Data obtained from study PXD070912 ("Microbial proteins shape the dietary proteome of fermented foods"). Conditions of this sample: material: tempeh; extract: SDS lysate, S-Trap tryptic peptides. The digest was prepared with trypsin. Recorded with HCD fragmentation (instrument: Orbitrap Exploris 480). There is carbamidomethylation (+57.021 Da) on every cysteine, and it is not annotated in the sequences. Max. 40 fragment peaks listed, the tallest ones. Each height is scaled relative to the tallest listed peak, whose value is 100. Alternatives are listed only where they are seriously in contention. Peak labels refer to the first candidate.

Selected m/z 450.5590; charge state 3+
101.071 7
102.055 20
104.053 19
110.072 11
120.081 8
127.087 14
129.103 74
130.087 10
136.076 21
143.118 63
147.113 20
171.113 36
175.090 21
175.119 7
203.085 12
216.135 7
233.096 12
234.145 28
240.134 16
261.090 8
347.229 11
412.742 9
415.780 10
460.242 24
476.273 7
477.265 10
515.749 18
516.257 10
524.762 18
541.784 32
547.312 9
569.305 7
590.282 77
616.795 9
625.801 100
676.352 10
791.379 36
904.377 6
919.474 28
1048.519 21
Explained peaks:
147.113 → y1
234.145 → y2
347.229 → y3
476.273 → y4
547.312 → y5
676.352 → y6
791.379 → y7
919.474 → y8
460.242 → y8^2+
1048.519 → y9
524.762 → y9^2+
590.282 → y10^2+
625.801 → y11^2+
171.113 → b2
129.103 → y1-H2O
130.087 → y1-NH3
216.135 → y2-H2O
616.795 → y11-H2O^2+
143.118 → a2
175.090 → AM-CO internal
203.085 → AM internal
233.096 → ME-CO internal
261.090 → ME internal
102.055 → imm E
104.053 → imm M
Top hit: VAMEKDEAELSK
How sure: 99%
PTMs: none; Calculated mass: 1348.6544 Da; Share of listed intensity explained: 79%; Bonds covered: 11 of 11; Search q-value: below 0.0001; Order not fixed by the main ion series: none